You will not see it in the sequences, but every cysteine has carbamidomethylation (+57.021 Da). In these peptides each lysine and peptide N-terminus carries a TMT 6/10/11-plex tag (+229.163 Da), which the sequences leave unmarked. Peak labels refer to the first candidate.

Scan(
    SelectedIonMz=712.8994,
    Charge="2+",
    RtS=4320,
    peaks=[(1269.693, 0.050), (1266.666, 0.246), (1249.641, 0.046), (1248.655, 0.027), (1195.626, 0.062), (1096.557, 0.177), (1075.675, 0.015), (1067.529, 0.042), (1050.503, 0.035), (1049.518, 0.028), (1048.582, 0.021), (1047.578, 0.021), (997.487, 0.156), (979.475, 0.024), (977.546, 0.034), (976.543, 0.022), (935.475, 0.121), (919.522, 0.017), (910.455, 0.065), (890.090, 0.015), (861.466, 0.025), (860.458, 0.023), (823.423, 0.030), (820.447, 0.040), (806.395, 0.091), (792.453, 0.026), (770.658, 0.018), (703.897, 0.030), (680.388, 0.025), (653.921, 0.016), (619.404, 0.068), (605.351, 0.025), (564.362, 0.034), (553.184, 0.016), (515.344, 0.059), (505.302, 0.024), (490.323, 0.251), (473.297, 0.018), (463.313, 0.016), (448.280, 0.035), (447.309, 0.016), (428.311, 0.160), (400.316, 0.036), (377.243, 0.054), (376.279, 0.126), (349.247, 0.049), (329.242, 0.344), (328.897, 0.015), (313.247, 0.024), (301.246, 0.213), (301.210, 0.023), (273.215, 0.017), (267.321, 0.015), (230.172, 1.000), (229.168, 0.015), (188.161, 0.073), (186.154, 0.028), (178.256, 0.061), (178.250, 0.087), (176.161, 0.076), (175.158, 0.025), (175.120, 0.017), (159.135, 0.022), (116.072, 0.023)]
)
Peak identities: y1 +K at 376.279; y2 +N at 490.323; y3 +D at 605.351; y4 +W(+31.99) at 823.423; y5 +S at 910.455; y6 +S at 997.487; y7 +V at 1096.557; b1 +V at 329.242; b2 +V at 428.311; b3 +S at 515.344; b5 +SW(+31.99) at 820.447; b6 +D at 935.475; b7 +N at 1049.518; y2-NH3 at 473.297; y4-NH3 at 806.395; y6-H2O at 979.475; a1 at 301.246; a2 at 400.316; a5 at 792.453; parent-H2O(2+) at 703.897; cleaved tag at 230.172
Possible peptides:
1. VVSSW(+31.99)DNK 0.90
Modifications: dioxidation on W5 | Chemical formula: C57[13C]8H103N13[15N]2O20 | Precursor error: +9.1 ppm | Explained intensity: 65% | Cleavages seen: 7 of 7 | Protein's organism: Desulfitobacterium hafniense | Measured neutral mass: 1423.784 Da | Residues the ladder does not order: none

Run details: Origin (species): Desulfitobacterium hafniense DCB-2. The sample: strain: DCB-2; material: cells; extract: OFF-Gel peptide fraction; fraction: 06. enzyme=trypsin. Fragmentation by HCD; spectra measured on Orbitrap Fusion Lumos.